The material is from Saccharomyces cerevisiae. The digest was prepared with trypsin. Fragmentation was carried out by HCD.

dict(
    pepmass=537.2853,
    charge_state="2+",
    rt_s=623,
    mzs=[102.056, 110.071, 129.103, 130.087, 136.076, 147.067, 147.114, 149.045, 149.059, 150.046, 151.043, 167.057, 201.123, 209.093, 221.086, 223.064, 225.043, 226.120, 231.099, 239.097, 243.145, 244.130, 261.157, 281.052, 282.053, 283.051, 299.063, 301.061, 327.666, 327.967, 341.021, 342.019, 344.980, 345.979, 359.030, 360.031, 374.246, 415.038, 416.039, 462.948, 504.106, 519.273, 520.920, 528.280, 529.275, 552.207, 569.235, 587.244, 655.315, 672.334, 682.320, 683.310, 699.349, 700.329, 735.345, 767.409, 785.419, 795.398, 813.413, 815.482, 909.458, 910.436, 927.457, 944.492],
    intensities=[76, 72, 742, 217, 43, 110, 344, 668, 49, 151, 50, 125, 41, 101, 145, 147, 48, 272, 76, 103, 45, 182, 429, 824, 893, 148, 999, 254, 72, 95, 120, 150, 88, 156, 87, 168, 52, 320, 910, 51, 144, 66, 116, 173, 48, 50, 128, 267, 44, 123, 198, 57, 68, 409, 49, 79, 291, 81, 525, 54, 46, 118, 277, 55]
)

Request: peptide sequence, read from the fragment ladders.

The precursor at m/z 537.2853 with charge 2+ has a neutral mass of 1072.556 Da.

y ions: C-terminus first, starting mass water plus a proton (19.018):
y1 147.114: +128.096 = K
y2 261.157: +114.043 = N
y3 374.246: +113.089 = L/I
y 815.482: +441.236 = residues left unassigned
From the last y ion to the whole peptide (MH+): 258.08 = a mass that would fit E + E

We read the b series from the N-terminus, starting from a proton (1.007):
b 587.244: +586.237 = residues left unassigned
b 700.329: +113.085 = L/I
b 813.413: +113.084 = L/I
b 927.457: +114.044 = N
Last b ion to whole peptide (MH+, less water): 128.10 = K

Given the precursor mass, the b ion at 587.244 and the y ion at 815.482 break bonds that are 328.16 apart: residues left unassigned

These steps get as far as [gap 258.08][gap 328.16]LLNK, leaving the gaps open. L stands for leucine or isoleucine, which have the same mass.

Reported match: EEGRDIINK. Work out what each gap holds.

258.08: EE, 258.085 by calculation
328.16: GRD, 328.150 by calculation
Its calculated mass is 1072.551 Da, and the precursor gives 1072.556.

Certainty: 99%
Fragment assignments:
y_1-H2O: 129.103
b_7: 813.413
y_2: 261.157
b_6: 700.329
y_1: 147.114
a_7: 785.419
b_8: 927.457
b_5: 587.244
y_1-NH3: 130.087
b_6-H2O: 682.320
y_2-NH3: 244.130
parent-H2O++: 528.280
b_5-H2O: 569.235
a_6: 672.334
b_8-NH3: 910.436
b_7-H2O: 795.398
a_1: 102.056
a_2: 231.099
y_7: 815.482
y_3: 374.246
y_2-H2O: 243.145